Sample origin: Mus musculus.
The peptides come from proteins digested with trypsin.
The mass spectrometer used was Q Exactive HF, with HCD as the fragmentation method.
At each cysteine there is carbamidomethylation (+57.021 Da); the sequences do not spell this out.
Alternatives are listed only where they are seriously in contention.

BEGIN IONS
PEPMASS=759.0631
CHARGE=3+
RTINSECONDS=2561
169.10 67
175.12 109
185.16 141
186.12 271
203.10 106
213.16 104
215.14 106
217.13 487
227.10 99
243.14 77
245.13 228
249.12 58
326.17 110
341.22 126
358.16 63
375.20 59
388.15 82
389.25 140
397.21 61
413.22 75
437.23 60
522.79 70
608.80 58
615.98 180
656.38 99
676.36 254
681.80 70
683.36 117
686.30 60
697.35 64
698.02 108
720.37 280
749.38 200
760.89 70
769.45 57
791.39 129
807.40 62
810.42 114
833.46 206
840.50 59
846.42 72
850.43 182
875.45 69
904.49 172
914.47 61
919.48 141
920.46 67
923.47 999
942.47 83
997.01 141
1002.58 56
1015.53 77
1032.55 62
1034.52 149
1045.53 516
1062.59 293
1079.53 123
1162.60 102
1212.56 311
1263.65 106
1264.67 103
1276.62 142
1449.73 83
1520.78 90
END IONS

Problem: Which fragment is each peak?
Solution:
mz,ion
175.12,y1 +R
389.25,y3 +LT
676.36,y6 +ATD
791.39,y7 +D
919.48,y8 +K
1034.52,y9 +D
1162.60,y10 +K
1263.65,y11 +T
1449.73,y12 +W
1520.78,y13 +A
760.89,y13^2
810.42,y14^2 +V
923.47,y16^2 +PE
997.01,y17^2 +F
1045.53,y18^2 +P
697.35,y18^3
186.12,b2 +GK
914.47,y16-H2O^2
169.10,b2-NH3
413.22,b4-NH3
326.17,int(PEV)
397.21,int(PEVA)

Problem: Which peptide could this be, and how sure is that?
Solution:
#1 GKPFPEVAWTKDKDATDLTR (confident)
Another precursor seems to contribute: IEDEQALGM[Oxidation]QLQK, 2+, precursor 759.88. Ions: b2 243.14, b3 358.16, y6 720.37, y7 833.46, y8 904.49, y9 1032.55, y11 1276.62